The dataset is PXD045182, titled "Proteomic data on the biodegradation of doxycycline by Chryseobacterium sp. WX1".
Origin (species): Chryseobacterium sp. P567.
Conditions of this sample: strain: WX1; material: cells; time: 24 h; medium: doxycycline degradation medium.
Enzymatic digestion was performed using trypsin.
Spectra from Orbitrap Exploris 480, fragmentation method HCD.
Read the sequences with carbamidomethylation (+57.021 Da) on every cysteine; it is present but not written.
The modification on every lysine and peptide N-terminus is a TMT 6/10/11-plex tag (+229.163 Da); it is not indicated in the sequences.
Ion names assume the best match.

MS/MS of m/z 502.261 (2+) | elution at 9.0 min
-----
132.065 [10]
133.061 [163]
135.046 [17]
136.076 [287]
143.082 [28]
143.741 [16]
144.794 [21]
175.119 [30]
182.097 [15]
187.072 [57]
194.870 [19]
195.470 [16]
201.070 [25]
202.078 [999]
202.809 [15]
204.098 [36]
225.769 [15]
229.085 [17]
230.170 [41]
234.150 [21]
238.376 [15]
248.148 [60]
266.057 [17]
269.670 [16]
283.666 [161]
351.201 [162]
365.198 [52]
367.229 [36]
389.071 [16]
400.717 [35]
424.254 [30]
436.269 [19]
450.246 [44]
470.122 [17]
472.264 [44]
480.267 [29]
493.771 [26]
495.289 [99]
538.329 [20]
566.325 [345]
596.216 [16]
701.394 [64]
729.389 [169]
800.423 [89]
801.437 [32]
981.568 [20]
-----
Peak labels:
ion	m/z
y(1) +N	133.061
y(2) +A	204.098
b(1) +H	367.229
b(2) +G	424.254
b(3) +A	495.289
b(4) +A	566.325
b(4) 2+	283.666
b(5) +Y	729.389
b(5) 2+	365.198
b(6) +A	800.423
b(6) 2+	400.717
y(2)-NH3	187.072
a(4)	538.329
a(5)	701.394
int(AA)	143.082
Imm-Y	136.076
intact tag	230.170
Peptide: HGAAYAAN
Match probability: 99%
Next best: none close
PTMs: only the fixed ones
Molecular formula: C41[13C]4H67N12[15N]O13
Bond coverage: 7 of 7
Observed mass: 1002.507 Da
Residues the ladder does not order: none